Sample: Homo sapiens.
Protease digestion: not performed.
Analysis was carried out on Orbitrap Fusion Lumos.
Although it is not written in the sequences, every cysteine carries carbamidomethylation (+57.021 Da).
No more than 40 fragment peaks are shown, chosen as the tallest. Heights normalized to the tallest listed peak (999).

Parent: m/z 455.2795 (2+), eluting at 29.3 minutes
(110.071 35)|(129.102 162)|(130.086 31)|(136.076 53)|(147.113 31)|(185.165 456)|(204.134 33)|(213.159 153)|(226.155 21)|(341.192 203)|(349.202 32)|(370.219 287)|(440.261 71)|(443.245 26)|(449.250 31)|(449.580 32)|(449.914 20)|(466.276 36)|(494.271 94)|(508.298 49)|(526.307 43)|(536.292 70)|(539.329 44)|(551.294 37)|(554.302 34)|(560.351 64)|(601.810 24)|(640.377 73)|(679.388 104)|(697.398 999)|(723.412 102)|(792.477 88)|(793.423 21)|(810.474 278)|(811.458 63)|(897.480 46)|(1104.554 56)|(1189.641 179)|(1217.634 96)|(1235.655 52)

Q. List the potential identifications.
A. VLGTVVHGK (near certain, 99%)

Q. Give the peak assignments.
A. 697.40 y7, 185.17 a2, 810.47 y8, 341.19 y3, 129.10 y1-H2O, 213.16 b2, 679.39 y7-H2O, 792.48 y8-H2O, 640.38 y6, 440.26 y4, 539.33 y5, 110.07 immonium H, 204.13 y2, 349.20 y7 2+, 130.09 y1-NH3, 147.11 y1

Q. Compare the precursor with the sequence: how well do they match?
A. The calculated m/z equals 455.2795; accordingly, the error equals +0.1 ppm.

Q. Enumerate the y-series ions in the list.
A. y1, y2, y3, y4, y5, y6, y7 and y8.